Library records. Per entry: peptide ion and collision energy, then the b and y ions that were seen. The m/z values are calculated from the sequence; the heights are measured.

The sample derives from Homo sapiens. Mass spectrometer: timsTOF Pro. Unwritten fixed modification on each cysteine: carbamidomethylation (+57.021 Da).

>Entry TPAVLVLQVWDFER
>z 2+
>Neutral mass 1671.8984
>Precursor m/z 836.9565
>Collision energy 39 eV
peak_mz Relative ion
304.162 0.77 y2
369.213 1.00 b4
482.297 0.64 b5
566.257 0.46 y4
581.366 0.97 b6
694.450 0.64 b7
752.336 0.58 y5
822.508 0.46 b8
851.405 0.98 y6
921.577 0.93 b9
1092.547 0.41 y8
1191.616 0.61 y9
1304.700 0.40 y10

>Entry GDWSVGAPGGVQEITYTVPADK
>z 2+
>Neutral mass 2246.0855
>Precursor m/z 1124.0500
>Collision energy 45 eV
peak_mz Relative ion
430.230 1.00 y4
545.235 0.95 b5
602.257 0.40 b6
630.346 0.57 y6
673.294 0.58 b7
793.409 0.53 y7
1264.642 0.69 y11
1420.732 0.32 y13
1454.691 0.22 b15
1574.806 0.34 y15

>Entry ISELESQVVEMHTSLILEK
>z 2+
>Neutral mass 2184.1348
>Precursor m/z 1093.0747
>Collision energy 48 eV
peak_mz Relative ion
389.239 1.00 y3
502.324 0.71 y4
572.293 0.53 b5
702.440 0.34 y6
787.383 0.34 b7
803.487 0.53 y7
886.452 0.38 b8
940.546 0.68 y8
985.520 0.81 b9
1071.587 0.20 y9
1114.563 0.36 b10
1200.629 0.34 y10
1299.698 0.26 y11
1613.857 0.32 y14

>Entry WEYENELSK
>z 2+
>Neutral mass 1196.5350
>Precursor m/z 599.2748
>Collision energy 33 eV
peak_mz Relative ion
347.229 0.51 y3
476.271 1.00 y4
590.314 0.56 y5
719.357 0.99 y6
882.420 0.59 y7
1011.463 0.43 y8

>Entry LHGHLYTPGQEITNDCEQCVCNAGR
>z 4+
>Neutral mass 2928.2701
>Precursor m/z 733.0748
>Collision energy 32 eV
peak_mz Relative ion
251.150 0.18 b2
303.178 0.23 y3
308.172 0.29 b3
361.193 0.46 b6++
411.716 0.27 b7++
417.220 0.28 y4
418.679 0.27 y7++
445.231 0.17 b4
482.708 0.20 y8++
488.754 0.40 b9++
547.229 0.17 y9++
552.783 0.33 b10++
558.315 0.22 b5
577.251 1.00 y5
617.304 0.35 b11++
627.245 0.27 y10++
673.846 0.54 b12++
676.320 0.43 y6
721.378 0.15 b6
724.370 0.36 b13++
741.780 0.14 y12++
781.392 0.25 b14++
792.303 0.21 y13++
822.426 0.38 b7
836.350 0.61 y7
838.905 0.14 b15++
913.367 0.17 y15++
919.478 0.15 b8
964.409 0.31 y8
976.500 0.13 b9
983.442 0.35 b17++
1047.471 0.42 b18++
1054.433 0.12 y18++
1093.451 0.02 y9
1104.558 0.18 b10
1104.957 0.16 y19++
1127.486 0.12 b19++
1233.601 0.17 b11
1253.482 0.16 y10
1257.036 0.16 b21++
1346.685 0.07 b12
1368.509 0.13 y11
1482.552 0.15 y12

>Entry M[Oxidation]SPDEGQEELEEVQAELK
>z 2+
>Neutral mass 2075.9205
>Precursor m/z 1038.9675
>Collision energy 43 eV
peak_mz Relative ion
460.277 1.00 y4
588.335 0.36 y5
687.404 0.86 y6
816.446 0.94 y7
890.320 0.91 b8
1019.362 0.40 b9
1187.615 0.35 y10
1444.717 0.80 y12

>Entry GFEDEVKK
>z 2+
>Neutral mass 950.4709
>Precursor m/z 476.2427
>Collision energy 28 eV
peak_mz Relative ion
275.208 0.58 y2
374.276 0.75 y3
449.167 0.32 b4
503.319 0.47 y4
578.209 0.69 b5
618.346 0.90 y5
747.388 1.00 y6

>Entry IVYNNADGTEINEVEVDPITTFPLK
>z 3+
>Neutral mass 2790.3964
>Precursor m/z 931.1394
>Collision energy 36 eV
peak_mz Relative ion
675.346 0.97 b6
706.413 0.92 y6
819.497 0.11 y7
916.550 0.44 y8
948.442 0.38 b9
1031.577 0.56 y9
1077.485 0.88 b10
1130.646 1.00 y10
1259.688 0.47 y11
1304.612 0.71 b12
1433.654 0.58 b13
1532.723 0.30 b14

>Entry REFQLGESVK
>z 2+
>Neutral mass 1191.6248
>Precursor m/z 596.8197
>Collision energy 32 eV
peak_mz Relative ion
333.213 0.71 y3
462.256 0.99 y4
561.278 0.62 b4
632.361 0.56 y6
674.362 0.59 b5
731.383 0.46 b6
860.426 1.00 b7
947.458 0.71 b8
1046.526 0.22 b9